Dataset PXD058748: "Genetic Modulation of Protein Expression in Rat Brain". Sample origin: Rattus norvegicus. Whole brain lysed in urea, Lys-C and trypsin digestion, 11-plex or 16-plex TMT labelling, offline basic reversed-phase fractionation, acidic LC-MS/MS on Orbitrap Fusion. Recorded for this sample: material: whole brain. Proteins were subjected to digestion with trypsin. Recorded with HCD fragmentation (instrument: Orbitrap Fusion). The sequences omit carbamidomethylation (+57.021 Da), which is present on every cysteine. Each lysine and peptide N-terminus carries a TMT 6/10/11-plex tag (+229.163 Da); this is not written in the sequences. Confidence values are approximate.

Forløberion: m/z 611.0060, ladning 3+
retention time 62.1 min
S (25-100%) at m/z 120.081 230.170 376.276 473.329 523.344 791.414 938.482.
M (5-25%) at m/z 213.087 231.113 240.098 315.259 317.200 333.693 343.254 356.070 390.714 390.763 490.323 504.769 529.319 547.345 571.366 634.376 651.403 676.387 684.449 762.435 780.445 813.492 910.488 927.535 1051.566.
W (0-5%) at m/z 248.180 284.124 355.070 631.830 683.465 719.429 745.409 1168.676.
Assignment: IFGEDFIEQFK, probability 0.99
Formula: C82[13C]8H133N15[15N]2O23
Error: -0.4 ppm
Backbone bonds with an ion: 10 of 10
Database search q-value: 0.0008
Protein match: Heat shock 70 kDa protein 12A (Hspa12a, A0A8I6A691)
Organism: Rattus norvegicus
Precursor neutral mass: 1829.996 Da
Stretches of unproven order: none
Fragment ions: 120.081 immonium F, 230.170 whole tag, 315.259 a1, 343.254 b1, 376.276 y1, 490.323 b2, 523.344 y2, 547.345 b3, 634.376 y3-NH3, 651.403 y3, 676.387 b4, 762.435 y4-H2O, 780.445 y4, 791.414 b5, 910.488 a6, 938.482 b6, 1051.566 b7